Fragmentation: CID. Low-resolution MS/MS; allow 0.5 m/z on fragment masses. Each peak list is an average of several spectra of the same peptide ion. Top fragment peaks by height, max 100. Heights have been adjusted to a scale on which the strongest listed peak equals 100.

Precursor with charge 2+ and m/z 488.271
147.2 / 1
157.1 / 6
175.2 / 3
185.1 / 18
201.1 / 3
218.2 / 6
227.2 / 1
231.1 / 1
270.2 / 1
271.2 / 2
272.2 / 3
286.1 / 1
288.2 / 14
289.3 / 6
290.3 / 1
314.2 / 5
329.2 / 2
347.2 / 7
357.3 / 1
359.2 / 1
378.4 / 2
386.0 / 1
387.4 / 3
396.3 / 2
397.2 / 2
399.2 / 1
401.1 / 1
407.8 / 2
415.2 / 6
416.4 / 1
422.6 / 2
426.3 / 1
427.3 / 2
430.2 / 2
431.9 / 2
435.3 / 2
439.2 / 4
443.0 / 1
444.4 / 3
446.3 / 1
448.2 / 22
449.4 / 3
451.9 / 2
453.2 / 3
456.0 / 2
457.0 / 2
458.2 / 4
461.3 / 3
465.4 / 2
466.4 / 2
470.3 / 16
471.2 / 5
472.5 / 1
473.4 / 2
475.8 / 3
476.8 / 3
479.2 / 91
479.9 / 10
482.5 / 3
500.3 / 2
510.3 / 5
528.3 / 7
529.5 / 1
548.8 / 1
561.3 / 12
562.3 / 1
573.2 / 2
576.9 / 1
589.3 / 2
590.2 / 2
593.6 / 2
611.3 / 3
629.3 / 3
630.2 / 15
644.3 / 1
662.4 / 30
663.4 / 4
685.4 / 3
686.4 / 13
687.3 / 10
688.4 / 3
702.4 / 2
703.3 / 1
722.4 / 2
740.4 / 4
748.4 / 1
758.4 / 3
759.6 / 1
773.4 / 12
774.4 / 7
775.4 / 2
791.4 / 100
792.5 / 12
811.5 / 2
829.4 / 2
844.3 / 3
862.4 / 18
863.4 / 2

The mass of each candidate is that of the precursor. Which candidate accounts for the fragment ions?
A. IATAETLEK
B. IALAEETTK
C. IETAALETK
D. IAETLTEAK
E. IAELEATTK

D, i.e. IAETLTEAK.

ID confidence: 99%
Matched peaks: 157.1 a2 | 185.1 b2 | 201.1 y2-NH3 | 218.2 y2 | 314.2 b3 | 329.2 y3-H2O | 347.2 y3 | 415.2 b4 | 416.4 b4 M+1 | 430.2 y4-H2O | 448.2 y4 | 449.4 y4 M+1 | 479.2 prec-H2O(2+) | 510.3 b5-H2O | 528.3 b5 | 561.3 y5 | 562.3 y5 M+1 | 611.3 b6-H2O | 629.3 b6 | 662.4 y6 | 663.4 y6 M+1 | 740.4 b7-H2O | 758.4 b7 | 759.6 b7 M+1 | 773.4 y7-H2O | 791.4 y7 | 792.5 y7 M+1 | 862.4 y8 | 863.4 y8 M+1